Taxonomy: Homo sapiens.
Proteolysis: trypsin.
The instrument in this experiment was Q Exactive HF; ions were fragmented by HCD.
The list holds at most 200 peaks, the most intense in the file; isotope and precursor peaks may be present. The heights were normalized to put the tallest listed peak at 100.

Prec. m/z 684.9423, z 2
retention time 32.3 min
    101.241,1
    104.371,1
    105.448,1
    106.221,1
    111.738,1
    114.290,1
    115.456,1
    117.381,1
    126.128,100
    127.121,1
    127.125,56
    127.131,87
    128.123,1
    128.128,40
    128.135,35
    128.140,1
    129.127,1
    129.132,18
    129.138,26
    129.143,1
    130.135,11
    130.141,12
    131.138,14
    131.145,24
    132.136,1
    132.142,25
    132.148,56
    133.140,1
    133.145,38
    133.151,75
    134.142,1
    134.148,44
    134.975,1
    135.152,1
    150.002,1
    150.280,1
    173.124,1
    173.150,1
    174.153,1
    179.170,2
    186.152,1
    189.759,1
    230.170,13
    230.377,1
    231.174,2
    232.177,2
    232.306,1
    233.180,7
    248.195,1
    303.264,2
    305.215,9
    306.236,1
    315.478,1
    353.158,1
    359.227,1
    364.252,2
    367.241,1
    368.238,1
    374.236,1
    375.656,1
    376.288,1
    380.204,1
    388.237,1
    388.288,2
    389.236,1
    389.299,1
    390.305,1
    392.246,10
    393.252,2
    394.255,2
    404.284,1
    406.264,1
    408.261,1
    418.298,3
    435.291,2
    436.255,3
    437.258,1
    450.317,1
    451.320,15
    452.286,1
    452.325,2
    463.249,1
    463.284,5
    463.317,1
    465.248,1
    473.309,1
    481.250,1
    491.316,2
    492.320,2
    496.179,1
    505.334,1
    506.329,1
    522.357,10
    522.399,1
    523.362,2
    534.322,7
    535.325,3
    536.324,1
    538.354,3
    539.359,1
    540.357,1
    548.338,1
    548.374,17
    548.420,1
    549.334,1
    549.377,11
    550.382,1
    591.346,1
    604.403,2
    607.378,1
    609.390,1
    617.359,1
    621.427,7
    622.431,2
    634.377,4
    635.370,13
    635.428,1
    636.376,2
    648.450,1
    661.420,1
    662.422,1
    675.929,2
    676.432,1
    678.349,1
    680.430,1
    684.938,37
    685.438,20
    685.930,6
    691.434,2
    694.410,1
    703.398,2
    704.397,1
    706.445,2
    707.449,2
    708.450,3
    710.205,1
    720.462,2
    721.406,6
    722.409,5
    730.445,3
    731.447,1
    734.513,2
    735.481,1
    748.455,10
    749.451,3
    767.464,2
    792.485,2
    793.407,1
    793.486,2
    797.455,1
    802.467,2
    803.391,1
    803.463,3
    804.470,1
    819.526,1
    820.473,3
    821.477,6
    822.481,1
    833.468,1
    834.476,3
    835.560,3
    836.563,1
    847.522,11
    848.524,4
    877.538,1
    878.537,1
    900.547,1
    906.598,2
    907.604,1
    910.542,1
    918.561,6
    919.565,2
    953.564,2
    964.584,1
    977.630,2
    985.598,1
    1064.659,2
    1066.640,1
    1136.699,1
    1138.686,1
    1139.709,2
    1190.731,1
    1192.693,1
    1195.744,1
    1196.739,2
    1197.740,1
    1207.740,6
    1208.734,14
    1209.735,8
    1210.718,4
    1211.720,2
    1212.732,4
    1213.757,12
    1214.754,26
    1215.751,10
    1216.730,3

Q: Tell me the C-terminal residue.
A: Lysine (K)

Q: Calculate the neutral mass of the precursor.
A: 1367.870 Da, calculated as (m/z − 1.00728) × 2.

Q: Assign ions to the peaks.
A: 451.320 -> y1 +K[TMTpro] | 522.357 -> y2 +A | 621.427 -> y3 +V | 734.513 -> y4 +I | 835.560 -> y5 +T | 906.598 -> y6 +A | 977.630 -> y7 +A | 392.246 -> b1 +[TMTpro]-S | 463.284 -> b2 +A | 534.322 -> b3 +A | 635.370 -> b4 +T | 748.455 -> b5 +I | 847.522 -> b6 +V | 918.561 -> b7 +A | 505.334 -> y2-NH3 | 604.403 -> y3-NH3 | 617.359 -> b4-H2O | 730.445 -> b5-H2O | 900.547 -> b7-H2O | 364.252 -> a1 | 435.291 -> a2 | 506.329 -> a3 | 607.378 -> a4 | 720.462 -> a5 | 819.526 -> a6 | 675.929 -> precursor-H2O^2 | 684.938 -> precursor^2 | 305.215 -> whole tag | 126.128 -> tag reporter | 127.121 -> tag reporter | 127.125 -> tag reporter | 127.131 -> tag reporter | 128.123 -> tag reporter | 128.128 -> tag reporter | 128.135 -> tag reporter | 128.140 -> tag reporter | 129.127 -> tag reporter | 129.132 -> tag reporter | 129.138 -> tag reporter | 129.143 -> tag reporter | 130.135 -> tag reporter | 130.141 -> tag reporter | 131.138 -> tag reporter | 131.145 -> tag reporter | 132.136 -> tag reporter | 132.142 -> tag reporter | 132.148 -> tag reporter | 133.140 -> tag reporter | 133.145 -> tag reporter | 133.151 -> tag reporter | 134.142 -> tag reporter | 134.148 -> tag reporter | 135.152 -> tag reporter | 393.252 -> b1 M+1 | 452.325 -> y1 M+1 | 523.362 -> y2 M+1 | 535.325 -> b3 M+1 | 536.324 -> b3 M+2 | 622.431 -> y3 M+1 | 636.376 -> b4 M+1 | 676.432 -> precursor-H2O^2 M+1 | 685.438 -> precursor^2 M+1 | 731.447 -> b5-H2O M+1 | 749.451 -> b5 M+1 | 836.563 -> y5 M+1 | 848.524 -> b6 M+1 | 907.604 -> y6 M+1 | 919.565 -> b7 M+1

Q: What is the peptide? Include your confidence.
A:
  [TMTpro]-SAATIVAK[TMTpro], probability 99%